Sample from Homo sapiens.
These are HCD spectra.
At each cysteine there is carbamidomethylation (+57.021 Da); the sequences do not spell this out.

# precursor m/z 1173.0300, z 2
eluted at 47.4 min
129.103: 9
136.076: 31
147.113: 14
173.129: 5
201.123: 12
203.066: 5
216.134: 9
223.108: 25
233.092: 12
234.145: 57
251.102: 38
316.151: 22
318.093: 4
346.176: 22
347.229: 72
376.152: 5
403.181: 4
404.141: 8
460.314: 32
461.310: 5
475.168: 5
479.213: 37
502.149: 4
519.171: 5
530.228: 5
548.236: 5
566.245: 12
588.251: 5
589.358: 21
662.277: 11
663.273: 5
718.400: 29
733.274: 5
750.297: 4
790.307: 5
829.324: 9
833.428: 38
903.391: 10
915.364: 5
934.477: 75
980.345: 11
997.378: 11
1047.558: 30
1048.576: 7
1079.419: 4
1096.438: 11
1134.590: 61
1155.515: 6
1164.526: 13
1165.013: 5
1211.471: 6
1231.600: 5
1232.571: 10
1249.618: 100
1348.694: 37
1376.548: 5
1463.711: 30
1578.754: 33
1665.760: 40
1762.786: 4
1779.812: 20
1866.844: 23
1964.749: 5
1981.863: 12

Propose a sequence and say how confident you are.
YSLDSNSDDVDSLTDEEILSK (0.99)

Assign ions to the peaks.
y1 at 147.113 | y2 at 234.145 | y3 at 347.229 | y4 at 460.314 | y5 at 589.358 | y6 at 718.400 | y7 at 833.428 | y8 at 934.477 | y9 at 1047.558 | y10 at 1134.590 | y11 at 1249.618 | y12 at 1348.694 | y13 at 1463.711 | y14 at 1578.754 | y15 at 1665.760 | y16 at 1779.812 | y17 at 1866.844 | y18 at 1981.863 | b2 at 251.102 | b4 at 479.213 | b5 at 566.245 | b9 at 997.378 | b10 at 1096.438 | b11 at 1211.471 | y1-H2O at 129.103 | y2-H2O at 216.134 | y11-H2O at 1231.600 | y16-NH3 at 1762.786 | b2-H2O at 233.092 | b3-H2O at 346.176 | b5-H2O at 548.236 | b6-H2O at 662.277 | b6-NH3 at 663.273 | b7-NH3 at 750.297 | b9-NH3 at 980.345 | b10-NH3 at 1079.419 | a2 at 223.108 | precursor-NH3 2+ at 1164.526 | int(SL-CO) at 173.129 | int(SL) at 201.123 | int(DS) at 203.066 | int(SLD) at 316.151 | int(SDD) at 318.093 | int(SLDS) at 403.181 | int(DSNS) at 404.141 | int(TDEE) at 475.168 | Imm-Y at 136.076

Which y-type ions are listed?
y1, y2, y3, y4, y5, y6, y7, y8, y9, y10, y11, y12, y13, y14, y15, y16, y17 and y18.